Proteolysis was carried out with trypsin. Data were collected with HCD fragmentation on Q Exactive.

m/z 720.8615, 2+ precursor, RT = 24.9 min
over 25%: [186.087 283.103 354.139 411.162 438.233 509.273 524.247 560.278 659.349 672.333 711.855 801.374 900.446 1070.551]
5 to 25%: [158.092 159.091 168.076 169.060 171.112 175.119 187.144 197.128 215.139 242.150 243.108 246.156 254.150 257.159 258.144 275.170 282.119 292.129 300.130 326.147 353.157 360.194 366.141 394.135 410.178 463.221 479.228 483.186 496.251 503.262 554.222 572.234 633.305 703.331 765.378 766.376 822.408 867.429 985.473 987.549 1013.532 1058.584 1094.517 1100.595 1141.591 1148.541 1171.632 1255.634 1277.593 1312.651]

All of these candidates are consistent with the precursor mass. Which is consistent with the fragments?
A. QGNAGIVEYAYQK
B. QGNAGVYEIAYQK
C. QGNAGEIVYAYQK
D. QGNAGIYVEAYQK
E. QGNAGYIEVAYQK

Option A. Tally of matched b and y ions: 13 for A, 10 for B, 11 for C, 11 for D and 10 for E.

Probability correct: 99%
Ion assignments:
| m/z | ion |
|---|---|
| 275.17 | y2 |
| 438.23 | y3 |
| 509.27 | y4 |
| 672.33 | y5 |
| 801.37 | y6 |
| 900.45 | y7 |
| 1013.53 | y8 |
| 1070.55 | y9 |
| 1141.59 | y10 |
| 1255.63 | y11 |
| 1312.65 | y12 |
| 186.09 | b2 |
| 300.13 | b3 |
| 257.16 | y2-18 |
| 258.14 | y2-17 |
| 168.08 | b2-18 |
| 169.06 | b2-17 |
| 282.12 | b3-18 |
| 283.10 | b3-17 |
| 353.16 | b4-18 |
| 354.14 | b4-17 |
| 410.18 | b5-18 |
| 411.16 | b5-17 |
| 524.25 | b6-17 |
| 985.47 | b10-18 |
| 1148.54 | b11-18 |
| 1277.59 | b12-17 |
| 158.09 | a2 |
| 711.86 | precursor-18(2+) |
| 171.11 | int(GI) |
| 242.15 | int(AGI) |
| 243.11 | int(GNA) |
| 292.13 | int(YQ) |
| 463.22 | int(VEYA) |